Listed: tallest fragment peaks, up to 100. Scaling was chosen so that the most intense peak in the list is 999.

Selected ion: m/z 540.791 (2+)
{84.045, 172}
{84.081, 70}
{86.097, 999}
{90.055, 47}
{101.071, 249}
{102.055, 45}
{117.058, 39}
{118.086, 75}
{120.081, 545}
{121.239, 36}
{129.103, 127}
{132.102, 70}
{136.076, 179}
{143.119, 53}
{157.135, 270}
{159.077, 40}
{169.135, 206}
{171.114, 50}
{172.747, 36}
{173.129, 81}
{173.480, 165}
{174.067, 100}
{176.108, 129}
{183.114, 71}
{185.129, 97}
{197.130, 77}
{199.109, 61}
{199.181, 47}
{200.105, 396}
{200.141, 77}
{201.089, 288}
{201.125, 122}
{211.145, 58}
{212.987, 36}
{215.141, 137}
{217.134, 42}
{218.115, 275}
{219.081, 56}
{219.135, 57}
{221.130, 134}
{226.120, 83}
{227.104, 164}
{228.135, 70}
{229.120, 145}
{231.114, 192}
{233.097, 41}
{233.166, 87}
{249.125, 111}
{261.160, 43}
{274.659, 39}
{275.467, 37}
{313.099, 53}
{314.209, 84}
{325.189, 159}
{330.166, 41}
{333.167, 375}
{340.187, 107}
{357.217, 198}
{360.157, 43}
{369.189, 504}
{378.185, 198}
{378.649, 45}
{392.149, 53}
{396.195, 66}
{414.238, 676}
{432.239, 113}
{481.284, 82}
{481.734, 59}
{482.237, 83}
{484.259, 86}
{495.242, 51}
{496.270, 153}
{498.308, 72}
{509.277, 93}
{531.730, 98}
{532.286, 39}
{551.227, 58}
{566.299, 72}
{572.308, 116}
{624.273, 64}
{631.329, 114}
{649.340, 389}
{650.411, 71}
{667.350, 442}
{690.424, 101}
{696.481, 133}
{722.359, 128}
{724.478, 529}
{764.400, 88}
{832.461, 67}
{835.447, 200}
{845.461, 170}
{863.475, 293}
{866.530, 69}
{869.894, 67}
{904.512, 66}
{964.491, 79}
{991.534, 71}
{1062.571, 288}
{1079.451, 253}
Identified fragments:
  90.055 y1
  218.115 y2
  414.238 y4
  572.308 y6
  832.461 y8
  249.125 b2
  396.195 b3
  509.277 b4
  566.299 b5
  667.350 b6
  764.400 b7
  863.475 b8
  991.534 b9
  200.105 y2-H2O
  201.089 y2-NH3
  231.114 b2-H2O
  378.185 b3-H2O
  649.340 b6-H2O
  845.461 b8-H2O
  221.130 a2
  481.284 a4
  532.286 precursor-NH3^2
  325.189 int(PVQ)
  84.045 immonium Q-NH3
  86.097 immonium L/I
  101.071 immonium Q
  120.081 immonium F
Candidate: FTFIGTPVQA
Estimated confidence: 99%
Calculated monoisotopic mass: 1079.5651 Da
Explained intensity: 45%
Cleavages seen: 8 of 9
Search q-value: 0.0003
Protein match: Thioredoxin-like protein 1 (TXNL1, O43396)
Residues the ladder does not order: F1-T2

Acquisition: Sample species: Homo sapiens. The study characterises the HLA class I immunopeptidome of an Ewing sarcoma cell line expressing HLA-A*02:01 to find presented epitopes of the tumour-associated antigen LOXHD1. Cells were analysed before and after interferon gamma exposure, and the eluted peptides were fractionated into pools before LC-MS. The sample: run type: fraction series; strain: SK-N-MC expressing HLA-A*02:01; material: cells; health: Ewing sarcoma; treatment: untreated; extract: HLA class I peptides (bb7.2 immunoprecipitation); fraction: 5. There was no protease digestion in this experiment. Acquired on Orbitrap Fusion.